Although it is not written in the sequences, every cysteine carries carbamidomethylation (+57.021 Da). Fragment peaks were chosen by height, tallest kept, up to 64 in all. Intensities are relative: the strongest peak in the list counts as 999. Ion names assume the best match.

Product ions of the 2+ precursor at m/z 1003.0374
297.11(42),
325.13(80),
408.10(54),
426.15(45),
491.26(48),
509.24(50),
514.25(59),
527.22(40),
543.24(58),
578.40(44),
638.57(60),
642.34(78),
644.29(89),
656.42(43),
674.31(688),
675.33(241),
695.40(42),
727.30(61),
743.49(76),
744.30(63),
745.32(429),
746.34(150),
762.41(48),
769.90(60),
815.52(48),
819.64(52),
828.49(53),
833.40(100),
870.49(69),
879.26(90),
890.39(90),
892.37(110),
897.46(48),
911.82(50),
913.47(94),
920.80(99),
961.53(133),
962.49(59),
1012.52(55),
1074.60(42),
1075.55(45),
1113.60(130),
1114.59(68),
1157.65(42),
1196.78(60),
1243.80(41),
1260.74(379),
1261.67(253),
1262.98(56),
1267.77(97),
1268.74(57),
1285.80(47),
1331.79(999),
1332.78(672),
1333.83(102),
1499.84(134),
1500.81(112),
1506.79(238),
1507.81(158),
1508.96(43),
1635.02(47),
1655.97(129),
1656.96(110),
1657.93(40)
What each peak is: 674.31 -> y7 | 745.32 -> y8 +A | 892.37 -> y9 +F | 1506.79 -> y15 | 913.47 -> b9 | 1012.52 -> b10 +V | 1113.60 -> b11 +T | 1260.74 -> b12 +F | 1331.79 -> b13 +A | 1499.84 -> b15 +PA | 1655.97 -> b17 +GV | 828.49 -> b17^2+ | 879.26 -> b18^2+ +T | 656.42 -> y7-H2O | 727.30 -> y8-H2O | 1074.60 -> y11-H2O | 578.40 -> b6-H2O | 1243.80 -> b12-NH3 | 675.33 -> y7 13C | 746.34 -> y8 13C | 1114.59 -> b11 13C | 1261.67 -> b12 13C | 1332.78 -> b13 13C | 1500.81 -> b15 13C | 1507.81 -> y15 13C | 1656.96 -> b17 13C
Putative peptide: TGVIKPGM(ox)IVTFAPAGVTTE (prob. 98%)
Modified residues: oxidation on M8 | Molecular formula: C90H149N21O28S | Monoisotopic mass: 2004.0602 Da | Matched intensity: 70% | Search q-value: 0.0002 | Residues the ladder does not order: T1-K5, P6-I9, P14-A15, G16-V17, T19-E20

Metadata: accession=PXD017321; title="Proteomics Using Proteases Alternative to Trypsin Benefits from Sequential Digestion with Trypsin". Sample origin: Schizosaccharomyces pombe OY26. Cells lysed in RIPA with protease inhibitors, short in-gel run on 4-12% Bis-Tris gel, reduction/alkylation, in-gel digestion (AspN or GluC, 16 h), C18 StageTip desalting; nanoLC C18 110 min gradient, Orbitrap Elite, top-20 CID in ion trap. Cleaved with Glu-C. Tandem mass spectra were obtained on LTQ Orbitrap Elite by means of CID fragmentation. MS2 resolution: low (0.5 m/z tolerance).